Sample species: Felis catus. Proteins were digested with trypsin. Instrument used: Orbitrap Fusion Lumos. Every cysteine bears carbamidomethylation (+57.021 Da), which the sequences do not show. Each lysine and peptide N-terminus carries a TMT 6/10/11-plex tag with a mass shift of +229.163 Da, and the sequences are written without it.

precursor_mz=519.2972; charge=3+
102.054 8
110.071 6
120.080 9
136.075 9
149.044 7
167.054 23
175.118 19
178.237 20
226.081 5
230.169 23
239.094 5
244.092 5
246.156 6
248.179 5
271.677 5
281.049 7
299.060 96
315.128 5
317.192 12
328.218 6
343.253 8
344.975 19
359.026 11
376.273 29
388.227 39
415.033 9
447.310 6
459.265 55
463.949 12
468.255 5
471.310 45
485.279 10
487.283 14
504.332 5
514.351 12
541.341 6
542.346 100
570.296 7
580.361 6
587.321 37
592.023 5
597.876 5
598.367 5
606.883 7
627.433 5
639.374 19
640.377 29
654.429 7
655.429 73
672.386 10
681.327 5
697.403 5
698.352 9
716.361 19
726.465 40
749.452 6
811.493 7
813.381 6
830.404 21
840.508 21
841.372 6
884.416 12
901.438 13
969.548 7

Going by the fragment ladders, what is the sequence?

Precursor m/z 519.2972, charge 3+, neutral mass 1554.870 Da.

y series from the C-terminal end, starting value H2O + H+ (19.018):
y1 175.118: +156.100 = R
y2 246.156: +71.038 = A
y3 317.192: +71.036 = A
y4 388.227: +71.035 = A
y5 459.265: +71.038 = A
y6 587.321: +128.056 = Q
y7 716.361: +129.040 = E
y8 830.404: +114.043 = N
y9 901.438: +71.034 = A
Mass difference, last y ion to MH+: 654.44 = a gap (residues unknown)

b series (read from the N-terminus; start 1.007, a proton):
b1 343.253: +342.246 = L/I with the terminal +229.16
b2 471.310: +128.057 = Q
b3 542.346: +71.036 = A
b4 655.429: +113.083 = L/I
b5 726.465: +71.036 = A
b6 840.508: +114.043 = N
b7 969.548: +129.040 = E

The match is LQALANEQAAAAR (calculated mass 1554.868 Da). The ladders do not distinguish L from I.

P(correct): 99%
Fragment ions: [(542.346, "b3"), (655.429, "b4"), (459.265, "y5"), (471.310, "b2"), (726.465, "b5"), (388.227, "y4"), (587.321, "y6"), (230.169, "whole tag"), (830.404, "y8"), (840.508, "b6"), (175.118, "y1"), (716.361, "y7"), (901.438, "y9"), (317.192, "y3"), (514.351, "a3"), (884.416, "y9-NH3"), (698.352, "y7-H2O"), (343.253, "b1"), (102.054, "imm E"), (570.296, "y6-NH3"), (969.548, "b7"), (246.156, "y2"), (813.381, "y8-NH3"), (315.128, "internal ANE"), (627.433, "a4"), (226.081, "internal NE-H2O"), (244.092, "internal NE")]